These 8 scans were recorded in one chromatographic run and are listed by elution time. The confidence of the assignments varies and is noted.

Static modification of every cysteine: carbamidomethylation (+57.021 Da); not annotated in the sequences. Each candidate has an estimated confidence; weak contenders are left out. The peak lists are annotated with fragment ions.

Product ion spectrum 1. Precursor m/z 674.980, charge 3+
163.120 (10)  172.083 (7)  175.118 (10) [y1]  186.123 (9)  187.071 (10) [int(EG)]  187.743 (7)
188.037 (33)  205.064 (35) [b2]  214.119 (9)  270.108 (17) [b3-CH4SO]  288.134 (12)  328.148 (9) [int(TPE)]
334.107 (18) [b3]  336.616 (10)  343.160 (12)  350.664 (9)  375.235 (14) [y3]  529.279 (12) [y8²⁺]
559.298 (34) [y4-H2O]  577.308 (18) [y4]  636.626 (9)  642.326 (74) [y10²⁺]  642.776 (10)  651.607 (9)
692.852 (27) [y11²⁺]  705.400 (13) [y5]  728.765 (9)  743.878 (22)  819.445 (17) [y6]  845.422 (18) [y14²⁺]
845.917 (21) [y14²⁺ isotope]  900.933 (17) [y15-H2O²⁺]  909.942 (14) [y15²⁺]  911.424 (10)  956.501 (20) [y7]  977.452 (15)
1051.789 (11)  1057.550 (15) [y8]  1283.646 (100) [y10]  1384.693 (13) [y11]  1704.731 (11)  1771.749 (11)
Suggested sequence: GM(ox)EGFTTPETHNKW(ox)SLR 90%
Explained intensity: 69%
Source protein: glutaryl-CoA dehydrogenase (ETF) (Fjoh_1290, A5FKE5)

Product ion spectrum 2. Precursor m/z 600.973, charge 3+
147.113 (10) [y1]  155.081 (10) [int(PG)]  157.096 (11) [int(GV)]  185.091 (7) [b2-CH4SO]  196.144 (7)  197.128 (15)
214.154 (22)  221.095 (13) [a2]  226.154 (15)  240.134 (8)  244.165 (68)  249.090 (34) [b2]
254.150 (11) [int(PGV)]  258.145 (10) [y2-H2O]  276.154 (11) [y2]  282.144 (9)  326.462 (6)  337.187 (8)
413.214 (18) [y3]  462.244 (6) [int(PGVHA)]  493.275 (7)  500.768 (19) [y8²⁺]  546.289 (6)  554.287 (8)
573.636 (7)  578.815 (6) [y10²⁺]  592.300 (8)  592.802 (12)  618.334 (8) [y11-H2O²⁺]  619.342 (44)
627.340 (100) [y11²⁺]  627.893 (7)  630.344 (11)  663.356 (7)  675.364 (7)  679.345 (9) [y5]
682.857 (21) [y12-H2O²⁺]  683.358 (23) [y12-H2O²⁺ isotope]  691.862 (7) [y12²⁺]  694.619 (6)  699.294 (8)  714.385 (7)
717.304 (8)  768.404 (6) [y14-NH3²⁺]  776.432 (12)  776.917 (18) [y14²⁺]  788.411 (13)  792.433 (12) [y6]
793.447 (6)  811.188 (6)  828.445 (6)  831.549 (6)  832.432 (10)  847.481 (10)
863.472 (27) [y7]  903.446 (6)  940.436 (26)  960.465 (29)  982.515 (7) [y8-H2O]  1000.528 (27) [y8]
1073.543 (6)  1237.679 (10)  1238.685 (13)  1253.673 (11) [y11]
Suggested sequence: M(ox)TGLEPGVHAIH(ox)IHEK 55%; M(ox)TGLEPGVH(ox)AIHIHEK 10%
Too few site-determining ions to place the modification firmly.

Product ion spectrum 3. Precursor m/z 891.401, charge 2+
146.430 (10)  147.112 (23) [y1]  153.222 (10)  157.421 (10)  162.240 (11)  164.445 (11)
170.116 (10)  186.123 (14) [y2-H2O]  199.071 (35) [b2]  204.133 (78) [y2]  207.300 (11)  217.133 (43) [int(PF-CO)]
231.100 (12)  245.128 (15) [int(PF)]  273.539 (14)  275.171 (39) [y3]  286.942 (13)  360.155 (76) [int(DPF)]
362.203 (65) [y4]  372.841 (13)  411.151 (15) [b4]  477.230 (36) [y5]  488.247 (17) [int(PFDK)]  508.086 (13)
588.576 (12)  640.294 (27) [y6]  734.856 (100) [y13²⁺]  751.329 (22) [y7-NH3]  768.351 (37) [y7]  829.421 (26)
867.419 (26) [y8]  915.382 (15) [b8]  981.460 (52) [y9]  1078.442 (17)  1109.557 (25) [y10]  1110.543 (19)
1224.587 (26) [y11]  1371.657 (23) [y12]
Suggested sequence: TN(-nh3)DPFDKNVQYDSAGK 75%

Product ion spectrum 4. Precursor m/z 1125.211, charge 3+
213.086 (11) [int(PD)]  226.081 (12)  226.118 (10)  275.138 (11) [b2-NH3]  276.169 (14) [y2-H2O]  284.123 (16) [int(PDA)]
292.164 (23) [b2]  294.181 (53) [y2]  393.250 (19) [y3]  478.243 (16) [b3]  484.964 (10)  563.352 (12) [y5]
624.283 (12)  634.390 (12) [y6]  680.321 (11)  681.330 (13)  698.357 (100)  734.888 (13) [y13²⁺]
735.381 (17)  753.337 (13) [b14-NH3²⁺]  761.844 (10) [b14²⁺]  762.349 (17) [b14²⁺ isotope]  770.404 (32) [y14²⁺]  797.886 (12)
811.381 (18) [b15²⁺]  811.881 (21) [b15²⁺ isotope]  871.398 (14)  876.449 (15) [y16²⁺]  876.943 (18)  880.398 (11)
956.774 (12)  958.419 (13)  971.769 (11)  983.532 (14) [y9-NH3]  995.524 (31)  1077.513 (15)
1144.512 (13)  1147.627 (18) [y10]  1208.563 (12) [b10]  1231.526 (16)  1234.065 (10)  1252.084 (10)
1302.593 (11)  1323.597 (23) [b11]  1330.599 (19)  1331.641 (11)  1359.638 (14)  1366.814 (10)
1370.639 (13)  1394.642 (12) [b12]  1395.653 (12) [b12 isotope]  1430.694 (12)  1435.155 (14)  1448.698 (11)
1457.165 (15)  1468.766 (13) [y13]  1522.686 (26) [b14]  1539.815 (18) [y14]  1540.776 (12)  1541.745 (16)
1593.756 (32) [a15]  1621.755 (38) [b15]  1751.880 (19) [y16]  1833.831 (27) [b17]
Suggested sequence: YKWSVSGDREDAAGVPDAPSHFQHTAGLVFK isolated at M+1 80%

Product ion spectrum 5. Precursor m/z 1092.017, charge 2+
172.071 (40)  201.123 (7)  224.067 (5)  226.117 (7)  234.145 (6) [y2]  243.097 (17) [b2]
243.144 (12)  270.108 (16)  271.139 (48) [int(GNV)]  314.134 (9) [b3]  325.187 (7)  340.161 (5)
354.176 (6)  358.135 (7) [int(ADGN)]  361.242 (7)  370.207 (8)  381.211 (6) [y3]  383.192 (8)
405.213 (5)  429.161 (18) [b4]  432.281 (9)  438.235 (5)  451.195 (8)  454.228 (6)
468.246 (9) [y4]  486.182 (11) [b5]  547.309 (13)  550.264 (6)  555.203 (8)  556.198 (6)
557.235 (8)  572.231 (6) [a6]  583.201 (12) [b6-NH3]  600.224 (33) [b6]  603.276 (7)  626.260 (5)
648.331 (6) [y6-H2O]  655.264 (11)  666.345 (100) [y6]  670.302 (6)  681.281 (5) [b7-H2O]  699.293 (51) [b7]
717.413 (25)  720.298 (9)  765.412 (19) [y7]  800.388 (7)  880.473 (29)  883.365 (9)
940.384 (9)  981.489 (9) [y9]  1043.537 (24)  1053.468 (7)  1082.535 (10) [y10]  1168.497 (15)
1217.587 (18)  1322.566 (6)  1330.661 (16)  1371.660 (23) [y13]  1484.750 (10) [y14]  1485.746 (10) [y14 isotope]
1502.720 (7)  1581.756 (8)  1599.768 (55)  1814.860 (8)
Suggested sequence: (+26)-TDADGNVISTTTTDVPTSFSK 85%
Explained intensity: 47%
Source protein: Porin (Fjoh_1779, A5FJ03)

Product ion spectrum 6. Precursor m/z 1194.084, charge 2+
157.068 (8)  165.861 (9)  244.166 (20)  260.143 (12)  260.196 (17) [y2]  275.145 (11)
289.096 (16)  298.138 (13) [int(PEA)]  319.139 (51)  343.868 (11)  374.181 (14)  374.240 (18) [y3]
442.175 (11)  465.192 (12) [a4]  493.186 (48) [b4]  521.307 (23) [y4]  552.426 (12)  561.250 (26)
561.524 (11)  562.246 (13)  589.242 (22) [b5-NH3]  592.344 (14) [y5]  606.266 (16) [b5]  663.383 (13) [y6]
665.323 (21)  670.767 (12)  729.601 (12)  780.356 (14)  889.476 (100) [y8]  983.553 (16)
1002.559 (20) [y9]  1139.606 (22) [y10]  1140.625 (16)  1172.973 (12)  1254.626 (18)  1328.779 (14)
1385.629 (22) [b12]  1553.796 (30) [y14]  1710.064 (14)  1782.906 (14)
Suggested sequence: (carb)-GFNMIIDGELDHLPEAAFNLK 65%

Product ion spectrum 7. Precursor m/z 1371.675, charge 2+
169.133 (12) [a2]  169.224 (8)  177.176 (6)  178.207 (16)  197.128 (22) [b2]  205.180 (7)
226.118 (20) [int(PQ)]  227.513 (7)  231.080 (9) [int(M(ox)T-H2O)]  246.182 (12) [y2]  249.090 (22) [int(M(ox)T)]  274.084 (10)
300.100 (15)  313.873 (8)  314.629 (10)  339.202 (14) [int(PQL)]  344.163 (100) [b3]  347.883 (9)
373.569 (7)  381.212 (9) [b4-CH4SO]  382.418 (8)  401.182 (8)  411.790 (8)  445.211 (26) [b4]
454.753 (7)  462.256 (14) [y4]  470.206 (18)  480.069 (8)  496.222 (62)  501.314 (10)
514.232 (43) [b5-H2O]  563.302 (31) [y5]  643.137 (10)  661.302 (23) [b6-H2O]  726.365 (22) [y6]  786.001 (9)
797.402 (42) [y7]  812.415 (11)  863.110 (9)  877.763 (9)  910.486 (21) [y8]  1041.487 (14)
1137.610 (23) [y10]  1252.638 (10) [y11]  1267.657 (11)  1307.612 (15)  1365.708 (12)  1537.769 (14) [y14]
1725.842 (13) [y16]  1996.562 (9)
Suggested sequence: (+26)-AVM(ox)TSFPQLSTGDIDNIIAYTSEVK 90%
Explained intensity: 60%
Source protein: Cytochrome c, class I (Fjoh_1634, A5FJF1)

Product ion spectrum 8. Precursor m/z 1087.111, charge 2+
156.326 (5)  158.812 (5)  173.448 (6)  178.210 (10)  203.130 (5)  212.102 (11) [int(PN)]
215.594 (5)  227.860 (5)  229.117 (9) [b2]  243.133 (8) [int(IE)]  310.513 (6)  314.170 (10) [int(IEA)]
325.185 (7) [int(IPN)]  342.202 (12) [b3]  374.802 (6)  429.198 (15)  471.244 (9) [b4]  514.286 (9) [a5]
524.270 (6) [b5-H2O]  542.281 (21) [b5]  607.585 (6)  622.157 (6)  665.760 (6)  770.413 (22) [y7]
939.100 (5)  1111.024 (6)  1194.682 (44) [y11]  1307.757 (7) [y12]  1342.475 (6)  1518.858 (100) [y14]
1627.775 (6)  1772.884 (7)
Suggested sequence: DLIEAIPNLPITLPANE(me)LGR 35%

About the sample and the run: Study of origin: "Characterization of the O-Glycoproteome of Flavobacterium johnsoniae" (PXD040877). Sample from Flavobacterium johnsoniae UW101. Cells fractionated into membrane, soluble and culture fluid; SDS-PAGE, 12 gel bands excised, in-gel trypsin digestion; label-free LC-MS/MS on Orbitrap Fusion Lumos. Conditions of this sample: strain: UW101; extract: SDS-PAGE gel bands, trypsin digest. For digestion, trypsin was used. The instrument in this experiment was Orbitrap Fusion Lumos.